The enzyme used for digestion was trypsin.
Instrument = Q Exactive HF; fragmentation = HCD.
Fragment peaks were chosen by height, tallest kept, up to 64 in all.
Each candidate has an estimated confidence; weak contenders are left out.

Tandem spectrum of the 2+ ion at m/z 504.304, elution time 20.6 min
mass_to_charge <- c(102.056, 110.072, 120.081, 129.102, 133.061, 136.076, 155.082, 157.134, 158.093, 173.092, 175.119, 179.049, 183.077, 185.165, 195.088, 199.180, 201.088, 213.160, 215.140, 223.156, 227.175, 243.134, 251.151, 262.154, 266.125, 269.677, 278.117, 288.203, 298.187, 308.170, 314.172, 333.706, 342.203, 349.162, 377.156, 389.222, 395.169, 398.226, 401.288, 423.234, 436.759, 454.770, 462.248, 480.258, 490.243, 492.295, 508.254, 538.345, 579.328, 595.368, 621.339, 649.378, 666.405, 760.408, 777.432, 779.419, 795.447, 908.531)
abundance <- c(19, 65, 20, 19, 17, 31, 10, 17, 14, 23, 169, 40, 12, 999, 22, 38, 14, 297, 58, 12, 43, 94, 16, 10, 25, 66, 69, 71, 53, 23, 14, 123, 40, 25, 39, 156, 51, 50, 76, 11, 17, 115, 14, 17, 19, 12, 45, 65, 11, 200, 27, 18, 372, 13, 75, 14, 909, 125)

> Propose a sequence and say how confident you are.
  VIEAGHILR [99%]

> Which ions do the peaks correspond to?
| m/z | ion |
|---|---|
| 185.165 | a2 |
| 795.447 | y7 |
| 666.405 | y6 |
| 213.160 | b2 |
| 595.368 | y5 |
| 175.119 | y1 |
| 389.222 | y7-H2O++ |
| 908.531 | y8 |
| 333.706 | y6++ |
| 454.770 | y8++ |
| 243.134 | internal IE |
| 401.288 | y3 |
| 777.432 | y7-H2O |
| 288.203 | y2 |
| 269.677 | y4++ |
| 538.345 | y4 |
| 110.072 | imm(H) |
| 215.140 | internal IE-CO |
| 298.187 | y5++ |
| 395.169 | internal EAGH |
| 398.226 | y7++ |
| 227.175 | internal IL |
| 342.203 | b3 |
| 199.180 | internal IL-CO |
| 266.125 | internal AGH |
| 308.170 | internal GHI |
| 173.092 | internal EA-CO |
| 195.088 | internal GH |
| 102.056 | imm(E) |
| 649.378 | y6-NH3 |
| 251.151 | internal HI |
| 158.093 | y1-NH3 |
| 201.088 | internal EA |
| 314.172 | internal IEA |
| 223.156 | internal HI-CO |
| 183.077 | internal EA-H2O |

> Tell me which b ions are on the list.
b2 and b3.